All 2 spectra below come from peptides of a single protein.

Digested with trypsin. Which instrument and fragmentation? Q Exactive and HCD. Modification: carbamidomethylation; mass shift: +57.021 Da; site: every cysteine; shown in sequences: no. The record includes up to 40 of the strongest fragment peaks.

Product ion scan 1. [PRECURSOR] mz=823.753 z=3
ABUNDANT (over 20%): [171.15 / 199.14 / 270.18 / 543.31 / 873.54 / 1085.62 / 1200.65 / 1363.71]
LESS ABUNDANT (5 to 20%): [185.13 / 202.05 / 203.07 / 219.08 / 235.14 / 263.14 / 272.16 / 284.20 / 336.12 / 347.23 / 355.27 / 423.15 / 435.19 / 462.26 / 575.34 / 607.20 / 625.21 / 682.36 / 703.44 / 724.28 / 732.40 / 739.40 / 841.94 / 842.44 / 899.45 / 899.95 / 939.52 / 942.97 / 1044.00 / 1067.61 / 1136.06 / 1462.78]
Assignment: VVALSDSN[Deamidated]GYVYDPDGIKLDTVK [98%]
Matched peaks: b2 199.14 | y10 1085.62 | b3 270.18 | a2 171.15 | y12 1363.71 | y11 1200.65 | y8 873.54 | y10²⁺ 543.31 | y15²⁺ 13C 842.44 | y19²⁺ 1044.00 | AL internal 185.13 | y6 703.44 | y3 347.23 | y13 1462.78 | y15²⁺ 841.94 | y17²⁺ 942.97 | N[Deamidated]GY internal 336.12 | y5 575.34 | IKL internal 355.27 | y16²⁺ 13C 899.95 | SD internal 203.07 | y4 462.26 | y12²⁺ 682.36 | y16²⁺ 899.45 | y10-H2O 1067.61 | N[Deamidated]GYV internal 435.19 | y21²⁺ 1136.06 | ALS internal 272.16 | YV-CO internal 235.14 | VAL internal 284.20 | YV internal 263.14 | SN[Deamidated]GY internal 423.15

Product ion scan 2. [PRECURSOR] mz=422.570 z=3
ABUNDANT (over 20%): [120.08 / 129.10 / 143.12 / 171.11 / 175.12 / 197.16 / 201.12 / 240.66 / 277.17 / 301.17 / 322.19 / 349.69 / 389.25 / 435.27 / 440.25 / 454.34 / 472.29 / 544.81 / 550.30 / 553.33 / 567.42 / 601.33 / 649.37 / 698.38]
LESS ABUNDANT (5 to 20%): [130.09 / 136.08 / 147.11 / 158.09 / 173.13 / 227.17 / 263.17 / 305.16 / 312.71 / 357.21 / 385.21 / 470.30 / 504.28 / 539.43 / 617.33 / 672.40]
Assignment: LKDIM[Oxidation]VN[Deamidated]IFR [98%]
Matched peaks: y3 435.27 | y4 550.30 | y1 175.12 | y2 322.19 | y5 649.37 | b6-H2O²⁺ 349.69 | imm F 120.08 | b5-CH4SO 553.33 | y2-NH3 305.16 | y1-NH3 158.09 | b4 470.30 | b5 617.33 | b3 357.21

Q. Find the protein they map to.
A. Glutamate dehydrogenase (Cthe_0374, A3DCD3, Acetivibrio thermocellus).

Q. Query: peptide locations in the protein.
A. VVALSDSNGYVYDPDGIKLDTVK (256-278), LKDIMVNIFR (399-408).

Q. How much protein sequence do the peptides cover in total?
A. The covered part amounts to 33 of 444 residues (7%).